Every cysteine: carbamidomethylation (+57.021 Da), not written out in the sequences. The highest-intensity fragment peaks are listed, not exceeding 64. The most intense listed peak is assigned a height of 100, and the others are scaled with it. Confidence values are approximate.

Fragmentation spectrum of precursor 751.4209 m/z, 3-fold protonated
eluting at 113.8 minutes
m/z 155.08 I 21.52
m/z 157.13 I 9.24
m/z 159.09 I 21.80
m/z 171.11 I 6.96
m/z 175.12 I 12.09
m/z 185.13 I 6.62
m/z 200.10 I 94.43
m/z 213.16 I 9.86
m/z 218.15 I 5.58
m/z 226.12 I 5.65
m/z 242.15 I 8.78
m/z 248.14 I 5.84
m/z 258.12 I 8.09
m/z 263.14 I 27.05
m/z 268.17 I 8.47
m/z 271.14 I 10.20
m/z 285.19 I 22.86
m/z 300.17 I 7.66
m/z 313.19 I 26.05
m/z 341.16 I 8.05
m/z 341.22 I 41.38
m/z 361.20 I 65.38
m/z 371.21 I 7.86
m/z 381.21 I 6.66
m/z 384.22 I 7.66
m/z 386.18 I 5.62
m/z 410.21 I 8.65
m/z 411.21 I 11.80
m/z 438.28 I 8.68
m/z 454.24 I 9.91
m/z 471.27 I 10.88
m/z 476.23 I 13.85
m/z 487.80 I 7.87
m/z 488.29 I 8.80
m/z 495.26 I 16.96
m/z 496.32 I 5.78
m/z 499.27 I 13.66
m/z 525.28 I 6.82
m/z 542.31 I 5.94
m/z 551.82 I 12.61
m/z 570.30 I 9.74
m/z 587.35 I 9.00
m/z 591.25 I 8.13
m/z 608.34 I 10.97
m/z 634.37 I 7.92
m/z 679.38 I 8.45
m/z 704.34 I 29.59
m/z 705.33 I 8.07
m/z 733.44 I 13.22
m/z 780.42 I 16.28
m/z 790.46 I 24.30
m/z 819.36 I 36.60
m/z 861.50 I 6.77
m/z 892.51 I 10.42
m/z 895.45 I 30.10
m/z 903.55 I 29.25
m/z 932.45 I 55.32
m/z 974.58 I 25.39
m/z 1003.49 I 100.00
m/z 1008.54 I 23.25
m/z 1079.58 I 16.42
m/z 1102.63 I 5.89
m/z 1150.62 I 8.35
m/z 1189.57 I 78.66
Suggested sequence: IGIAAHAVGIAQAALDTAINYAK
Est. probability: 0.99
PTMs: none
Calculated mass: 2251.2325 Da
Explained intensity: 32%
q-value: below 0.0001
Interpreted peaks:
m/z 155.08 I 21.52 = unknown
m/z 157.13 I 9.24 = unknown
m/z 159.09 I 21.80 = unknown
m/z 171.11 I 6.96 = b_2
m/z 175.12 I 12.09 = unknown
m/z 185.13 I 6.62 = unknown
m/z 200.10 I 94.43 = unknown
m/z 213.16 I 9.86 = unknown
m/z 218.15 I 5.58 = y_2
m/z 226.12 I 5.65 = unknown
m/z 242.15 I 8.78 = GIA internal
m/z 248.14 I 5.84 = unknown
m/z 258.12 I 8.09 = unknown
m/z 263.14 I 27.05 = unknown
m/z 268.17 I 8.47 = unknown
m/z 271.14 I 10.20 = AQA internal
m/z 285.19 I 22.86 = unknown
m/z 300.17 I 7.66 = unknown
m/z 313.19 I 26.05 = IAQ internal
m/z 341.16 I 8.05 = unknown
m/z 341.22 I 41.38 = AVGI internal
m/z 361.20 I 65.38 = unknown
m/z 371.21 I 7.86 = unknown
m/z 381.21 I 6.66 = y_3
m/z 384.22 I 7.66 = IAQA internal
m/z 386.18 I 5.62 = unknown
m/z 410.21 I 8.65 = unknown
m/z 411.21 I 11.80 = unknown
m/z 438.28 I 8.68 = unknown
m/z 454.24 I 9.91 = unknown
m/z 471.27 I 10.88 = unknown
m/z 476.23 I 13.85 = unknown
m/z 487.80 I 7.87 = b_11^2
m/z 488.29 I 8.80 = unknown
m/z 495.26 I 16.96 = y_4
m/z 496.32 I 5.78 = unknown
m/z 499.27 I 13.66 = unknown
m/z 525.28 I 6.82 = unknown
m/z 542.31 I 5.94 = unknown
m/z 551.82 I 12.61 = b_12^2
m/z 570.30 I 9.74 = unknown
m/z 587.35 I 9.00 = b_13^2
m/z 591.25 I 8.13 = unknown
m/z 608.34 I 10.97 = y_5
m/z 634.37 I 7.92 = b_7
m/z 679.38 I 8.45 = y_6
m/z 704.34 I 29.59 = unknown
m/z 705.33 I 8.07 = unknown
m/z 733.44 I 13.22 = b_8
m/z 780.42 I 16.28 = y_7
m/z 790.46 I 24.30 = b_9
m/z 819.36 I 36.60 = unknown
m/z 861.50 I 6.77 = unknown
m/z 892.51 I 10.42 = unknown
m/z 895.45 I 30.10 = y_8
m/z 903.55 I 29.25 = b_10
m/z 932.45 I 55.32 = unknown
m/z 974.58 I 25.39 = b_11
m/z 1003.49 I 100.00 = unknown
m/z 1008.54 I 23.25 = y_9
m/z 1079.58 I 16.42 = y_10
m/z 1102.63 I 5.89 = b_12
m/z 1150.62 I 8.35 = y_11
m/z 1189.57 I 78.66 = unknown

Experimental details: Sampled organism(s): Bombyx mori. Conditions of this sample: material: whole animal; time: pupa, day 3 post-pupation; stage: pupa. Enzyme used for proteolysis: trypsin. Acquired on Orbitrap Exploris 480 with HCD.